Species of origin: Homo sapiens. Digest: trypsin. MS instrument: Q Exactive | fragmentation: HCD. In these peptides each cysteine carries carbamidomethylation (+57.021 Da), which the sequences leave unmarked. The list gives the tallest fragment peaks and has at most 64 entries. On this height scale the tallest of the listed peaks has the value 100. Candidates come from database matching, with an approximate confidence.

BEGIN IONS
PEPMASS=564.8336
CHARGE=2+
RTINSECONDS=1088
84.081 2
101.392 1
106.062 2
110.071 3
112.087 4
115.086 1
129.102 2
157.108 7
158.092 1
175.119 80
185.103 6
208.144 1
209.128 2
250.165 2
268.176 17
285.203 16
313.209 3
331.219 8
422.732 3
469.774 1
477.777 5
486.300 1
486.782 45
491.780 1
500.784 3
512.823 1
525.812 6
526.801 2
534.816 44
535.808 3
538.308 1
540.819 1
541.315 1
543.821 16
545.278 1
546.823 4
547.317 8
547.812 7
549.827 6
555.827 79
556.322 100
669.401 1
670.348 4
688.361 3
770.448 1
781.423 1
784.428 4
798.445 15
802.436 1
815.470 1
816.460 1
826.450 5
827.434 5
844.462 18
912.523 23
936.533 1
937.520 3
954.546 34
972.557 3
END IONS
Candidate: KRPSSLERR - 0.99
Molecular formula: C46H85N19O14
Monoisotopic mass: 1127.6523 Da
Cleavages seen: 6 of 8
Species: Homo sapiens
Order taken from the database: P3-S5
Marked peaks: y1 (175.119) | y2 (331.219) | y7 (844.462) | y7++ (422.732) | y8++ (500.784) | b2 (285.203) | b5 (556.322) | b6 (669.401) | b7 (798.445) | b8 (954.546) | b8++ (477.777) | y1-H2O (157.108) | y1-NH3 (158.092) | y2-H2O (313.209) | y7-H2O (826.450) | y7-NH3 (827.434) | y8-H2O++ (491.780) | b2-NH3 (268.176) | b5-H2O (538.308) | b7-NH3 (781.423) | b8-H2O (936.533) | b8-NH3 (937.520) | a7 (770.448) | precursor-H2O++ (555.827) | internal PSSLER (670.348) | immonium K-NH3 (84.081) | immonium R-NH3 (112.087)